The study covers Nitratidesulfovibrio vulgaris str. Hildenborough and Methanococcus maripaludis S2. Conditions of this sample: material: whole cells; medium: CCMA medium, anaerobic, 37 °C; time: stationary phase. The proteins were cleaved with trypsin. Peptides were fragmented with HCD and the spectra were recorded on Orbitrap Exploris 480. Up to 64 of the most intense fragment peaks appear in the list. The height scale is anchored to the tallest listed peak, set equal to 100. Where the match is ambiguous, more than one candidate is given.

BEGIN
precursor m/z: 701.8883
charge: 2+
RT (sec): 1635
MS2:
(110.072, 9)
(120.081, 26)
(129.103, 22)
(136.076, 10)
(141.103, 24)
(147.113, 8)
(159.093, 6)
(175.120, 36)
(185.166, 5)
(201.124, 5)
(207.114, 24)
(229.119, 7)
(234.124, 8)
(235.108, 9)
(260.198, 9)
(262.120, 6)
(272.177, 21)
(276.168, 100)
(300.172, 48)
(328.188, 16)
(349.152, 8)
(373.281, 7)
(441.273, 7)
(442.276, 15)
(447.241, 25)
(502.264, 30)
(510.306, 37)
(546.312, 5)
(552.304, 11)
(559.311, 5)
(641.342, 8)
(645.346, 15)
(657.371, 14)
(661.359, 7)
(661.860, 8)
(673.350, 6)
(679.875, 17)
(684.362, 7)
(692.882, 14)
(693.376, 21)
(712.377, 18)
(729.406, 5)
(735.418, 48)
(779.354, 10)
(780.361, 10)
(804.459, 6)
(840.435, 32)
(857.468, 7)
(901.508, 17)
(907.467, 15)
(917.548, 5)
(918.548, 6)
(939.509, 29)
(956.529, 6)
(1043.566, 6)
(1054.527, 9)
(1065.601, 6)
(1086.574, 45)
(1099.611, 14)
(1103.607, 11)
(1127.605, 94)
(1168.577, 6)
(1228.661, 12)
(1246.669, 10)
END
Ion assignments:
ion	m/z
F immonium	120.081
W immonium	159.093
y1+	175.120
a2+	272.177
y2+	276.168
b2+	300.172
b3+	447.241
y4+	502.264
b4+	546.312
y9++	552.304
y5-NH3+	641.342
y10++	645.346
precursor-H2O++	692.882
precursor-NH3++	693.376
y6-NH3+	712.377
y6+	729.406
y7-NH3+	840.435
y7+	857.468
b7+	901.508
y8-NH3+	939.509
y8+	956.529
y9-NH3+	1086.574
a9+	1099.611
y9+	1103.607
b9+	1127.605
b10+	1228.661
Interpretation: LWFVQARPETR [0.99]
Monoisotopic mass: 1401.7517 Da; Error: +7.4 ppm; Species: Nitratidesulfovibrio vulgaris; Observed mass: 1401.762 Da